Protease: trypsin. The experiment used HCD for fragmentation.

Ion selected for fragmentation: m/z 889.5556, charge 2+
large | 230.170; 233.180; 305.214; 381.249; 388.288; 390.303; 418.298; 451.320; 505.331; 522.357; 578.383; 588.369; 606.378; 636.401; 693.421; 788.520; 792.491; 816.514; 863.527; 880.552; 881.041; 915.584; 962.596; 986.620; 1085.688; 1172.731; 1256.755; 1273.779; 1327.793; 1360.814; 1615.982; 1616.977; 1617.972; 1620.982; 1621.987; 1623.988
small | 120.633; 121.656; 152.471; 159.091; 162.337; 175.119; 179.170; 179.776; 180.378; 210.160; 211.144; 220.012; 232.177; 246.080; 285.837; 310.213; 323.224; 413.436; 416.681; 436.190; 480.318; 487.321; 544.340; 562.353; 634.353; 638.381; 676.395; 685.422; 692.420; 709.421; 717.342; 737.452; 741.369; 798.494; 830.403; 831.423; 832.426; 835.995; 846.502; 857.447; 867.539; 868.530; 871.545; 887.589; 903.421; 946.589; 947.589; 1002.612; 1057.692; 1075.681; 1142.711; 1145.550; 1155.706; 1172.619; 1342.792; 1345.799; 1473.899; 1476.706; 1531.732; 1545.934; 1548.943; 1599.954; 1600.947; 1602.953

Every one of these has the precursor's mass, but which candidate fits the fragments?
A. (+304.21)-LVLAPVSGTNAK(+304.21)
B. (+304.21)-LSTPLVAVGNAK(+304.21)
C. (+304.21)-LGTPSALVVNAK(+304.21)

B, namely (+304.21)-LSTPLVAVGNAK(+304.21). Matched b and y ions stand at 9 for A, 21 for B and 8 for C.

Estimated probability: 0.99
Peak labels:
- 211.14: int(PL)
- 305.21: tag ion
- 310.21: int(PLV)
- 381.25: int(PLVA)
- 390.30: a(1)+
- 418.30: b(1)+
- 451.32: y(1)+
- 480.32: int(PLVAV)
- 487.32: b(2)-H2O+
- 505.33: b(2)+
- 522.36: y(2)+
- 578.38: a(3)+
- 588.37: b(3)-H2O+
- 606.38: b(3)+
- 636.40: y(3)+
- 676.40: y(4)-NH3+
- 685.42: b(4)-H2O+
- 693.42: y(4)+
- 788.52: a(5)+
- 792.49: y(5)+
- 816.51: b(5)+
- 846.50: y(6)-NH3+
- 863.53: y(6)+
- 880.55: precursor-H2O++
- 881.04: precursor-NH3++
- 887.59: a(6)+
- 915.58: b(6)+
- 962.60: y(7)+
- 986.62: b(7)+
- 1057.69: a(8)+
- 1075.68: y(8)+
- 1085.69: b(8)+
- 1142.71: b(9)+
- 1155.71: y(9)-NH3+
- 1172.73: y(9)+
- 1256.76: b(10)+
- 1273.78: y(10)+
- 1327.79: b(11)+
- 1342.79: y(11)-H2O+
- 1360.81: y(11)+